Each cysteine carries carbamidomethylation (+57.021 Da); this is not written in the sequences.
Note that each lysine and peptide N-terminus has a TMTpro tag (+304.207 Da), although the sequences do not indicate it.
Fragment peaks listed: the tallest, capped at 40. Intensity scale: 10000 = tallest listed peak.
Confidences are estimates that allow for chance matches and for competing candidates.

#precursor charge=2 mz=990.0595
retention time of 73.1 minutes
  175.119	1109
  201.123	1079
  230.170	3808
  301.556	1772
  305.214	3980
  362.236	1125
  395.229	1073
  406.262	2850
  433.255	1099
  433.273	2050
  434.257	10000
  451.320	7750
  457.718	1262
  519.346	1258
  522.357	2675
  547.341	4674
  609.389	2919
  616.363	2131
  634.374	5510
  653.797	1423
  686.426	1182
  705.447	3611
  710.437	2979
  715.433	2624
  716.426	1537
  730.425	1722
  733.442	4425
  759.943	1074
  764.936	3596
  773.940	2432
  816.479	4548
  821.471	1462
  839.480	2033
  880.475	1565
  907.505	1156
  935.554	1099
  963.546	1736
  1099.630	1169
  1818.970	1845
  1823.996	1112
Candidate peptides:
* ELSVM[Oxidation]FIETSAK | 99%
Mods: oxidation on M5 | Theoretical neutral mass: 1978.0942 Da | Precursor mass error: +5.2 ppm | Share of listed intensity explained: 69% | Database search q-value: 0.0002 | From protein: RAB6B, member RAS oncogene family (Rab6b, A0ABK0LP34) | Position in protein: 147-158 | Protein's organism: Rattus norvegicus | Observed mass: 1978.104 Da
Labelled peaks: int LS at 201.123, cleaved tag at 305.214, a1 at 406.262, b1 at 434.257, y1 at 451.320, a2 at 519.346, y2 at 522.357, b2 at 547.341, y3 at 609.389, b3-H2O at 616.363, b3 at 634.374, a4 at 705.447, y4 at 710.437, b4-H2O at 715.433, b4 at 733.442, b5-CH4SO at 816.479, y5-H2O at 821.471, y5 at 839.480, b5 at 880.475, b6-CH4SO at 963.546, y7 at 1099.630

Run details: The sample was obtained from Rattus norvegicus. Sample conditions: material: whole brain. The proteins underwent trypsin digestion. MS/MS on Orbitrap Fusion, fragmentation by HCD.